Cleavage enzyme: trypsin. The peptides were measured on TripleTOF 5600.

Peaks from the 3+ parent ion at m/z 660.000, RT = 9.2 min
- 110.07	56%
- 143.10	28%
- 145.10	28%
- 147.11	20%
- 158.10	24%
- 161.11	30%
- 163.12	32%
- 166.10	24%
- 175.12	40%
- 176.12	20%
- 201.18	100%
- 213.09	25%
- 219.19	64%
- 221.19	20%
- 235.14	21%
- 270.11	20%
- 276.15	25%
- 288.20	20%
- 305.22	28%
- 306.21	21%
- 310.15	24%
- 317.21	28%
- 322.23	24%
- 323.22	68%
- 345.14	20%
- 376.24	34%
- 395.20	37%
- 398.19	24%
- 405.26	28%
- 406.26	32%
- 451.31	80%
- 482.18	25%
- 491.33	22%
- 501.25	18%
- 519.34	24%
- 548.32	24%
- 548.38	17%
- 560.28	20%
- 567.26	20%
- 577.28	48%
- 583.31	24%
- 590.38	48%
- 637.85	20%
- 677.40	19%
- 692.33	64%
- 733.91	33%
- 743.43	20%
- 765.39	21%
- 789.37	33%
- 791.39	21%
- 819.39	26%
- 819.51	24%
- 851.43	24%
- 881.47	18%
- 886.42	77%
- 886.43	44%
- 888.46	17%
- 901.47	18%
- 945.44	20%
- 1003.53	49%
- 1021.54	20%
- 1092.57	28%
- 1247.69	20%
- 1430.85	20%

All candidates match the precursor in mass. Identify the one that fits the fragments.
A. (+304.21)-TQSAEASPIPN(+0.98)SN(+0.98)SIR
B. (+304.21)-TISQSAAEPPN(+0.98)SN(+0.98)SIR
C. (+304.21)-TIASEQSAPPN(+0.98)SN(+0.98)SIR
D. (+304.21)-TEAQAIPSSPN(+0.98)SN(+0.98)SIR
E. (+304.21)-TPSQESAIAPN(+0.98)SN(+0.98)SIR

C, i.e. (+304.21)-TIASEQSAPPN(+0.98)SN(+0.98)SIR.

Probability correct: 98%
Annotated peaks:
- y1, 175.12
- y2, 288.20
- y7 2+, 395.20
- b1, 406.26
- b2, 519.34
- y5-NH3, 560.28
- y5, 577.28
- b3, 590.38
- b4, 677.40
- y6, 692.33
- y7, 789.37
- y8, 886.43
- b7-H2O, 1003.53
- b7, 1021.54
- b8, 1092.57